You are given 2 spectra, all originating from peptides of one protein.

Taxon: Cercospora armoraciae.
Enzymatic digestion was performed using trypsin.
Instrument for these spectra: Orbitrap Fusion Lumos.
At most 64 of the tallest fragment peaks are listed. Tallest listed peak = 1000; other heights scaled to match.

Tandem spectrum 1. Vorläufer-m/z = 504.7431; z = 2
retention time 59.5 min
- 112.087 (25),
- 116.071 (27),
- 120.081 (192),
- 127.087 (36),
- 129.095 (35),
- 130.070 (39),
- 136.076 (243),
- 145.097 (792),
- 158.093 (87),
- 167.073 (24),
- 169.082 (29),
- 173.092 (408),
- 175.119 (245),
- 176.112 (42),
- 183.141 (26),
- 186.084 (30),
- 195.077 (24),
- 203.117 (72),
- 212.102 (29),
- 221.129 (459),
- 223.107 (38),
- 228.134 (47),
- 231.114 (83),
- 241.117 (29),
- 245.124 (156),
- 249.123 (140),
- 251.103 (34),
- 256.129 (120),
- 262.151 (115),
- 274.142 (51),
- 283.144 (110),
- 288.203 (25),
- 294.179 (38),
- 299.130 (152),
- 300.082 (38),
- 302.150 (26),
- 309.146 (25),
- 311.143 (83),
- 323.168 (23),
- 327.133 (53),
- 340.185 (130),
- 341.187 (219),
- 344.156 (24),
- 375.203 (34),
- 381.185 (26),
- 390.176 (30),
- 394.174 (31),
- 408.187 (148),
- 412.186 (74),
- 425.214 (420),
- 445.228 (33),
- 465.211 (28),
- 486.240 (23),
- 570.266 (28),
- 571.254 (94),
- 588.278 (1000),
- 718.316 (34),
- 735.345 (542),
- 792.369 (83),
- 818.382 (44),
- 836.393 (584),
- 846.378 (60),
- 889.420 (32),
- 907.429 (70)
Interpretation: TATFYYSR (very high)
Annotation:
ion	m/z
imm R-NH3	112.087
imm F	120.081
imm Y	136.076
a2	145.097
y1-NH3	158.093
b2	173.092
y1	175.119
internal TF-CO	221.129
internal YS-CO	223.107
internal TF-H2O	231.114
y2-NH3	245.124
internal TF	249.123
internal YS	251.103
b3-H2O	256.129
y2	262.151
b3	274.142
internal YY	327.133
internal TFY-H2O	394.174
y3-NH3	408.187
internal TFY	412.186
y3	425.214
y4-H2O	570.266
y4-NH3	571.254
y4	588.278
y5-NH3	718.316
y5	735.345
y6-H2O	818.382
y6	836.393
y7-H2O	889.420
y7	907.429

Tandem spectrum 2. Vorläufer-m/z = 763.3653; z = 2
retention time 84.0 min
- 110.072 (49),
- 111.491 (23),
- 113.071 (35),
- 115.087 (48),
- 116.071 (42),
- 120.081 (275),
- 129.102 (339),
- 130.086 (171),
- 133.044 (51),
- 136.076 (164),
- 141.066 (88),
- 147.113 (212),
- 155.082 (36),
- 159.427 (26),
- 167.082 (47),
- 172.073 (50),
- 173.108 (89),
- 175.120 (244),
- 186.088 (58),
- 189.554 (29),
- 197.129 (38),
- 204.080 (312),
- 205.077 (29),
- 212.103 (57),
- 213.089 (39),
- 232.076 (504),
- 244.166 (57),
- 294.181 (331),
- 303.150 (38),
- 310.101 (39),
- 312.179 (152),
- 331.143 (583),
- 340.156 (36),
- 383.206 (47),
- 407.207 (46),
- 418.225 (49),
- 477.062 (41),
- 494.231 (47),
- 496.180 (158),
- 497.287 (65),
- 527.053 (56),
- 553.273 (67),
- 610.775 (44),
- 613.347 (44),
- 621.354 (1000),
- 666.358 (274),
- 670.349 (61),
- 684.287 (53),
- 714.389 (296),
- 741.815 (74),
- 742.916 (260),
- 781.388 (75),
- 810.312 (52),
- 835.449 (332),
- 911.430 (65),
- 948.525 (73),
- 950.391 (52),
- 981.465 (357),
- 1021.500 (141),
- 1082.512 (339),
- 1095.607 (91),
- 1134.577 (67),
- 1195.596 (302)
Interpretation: C[+57.0215]AVLTAEDLGYTGR (very high)
Annotation:
ion	m/z
a1	133.044
imm Y	136.076
y1	175.120
a2	204.080
b2	232.076
a3	303.150
b3	331.143
y5	553.273
y6	666.358
y7	781.388
y9	981.465
y10	1082.512
y11	1195.596

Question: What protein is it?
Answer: Glucose-methanol-choline oxidoreductase N-terminal domain-containing protein (CKM354_001161900, A0A9P3CYR5, Cercospora kikuchii).

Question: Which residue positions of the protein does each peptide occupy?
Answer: TATFYYSR (65-72), CAVLTAEDLGYTGR (632-645).

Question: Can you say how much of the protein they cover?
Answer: They cover 3% of the protein, 22 of its 666 residues.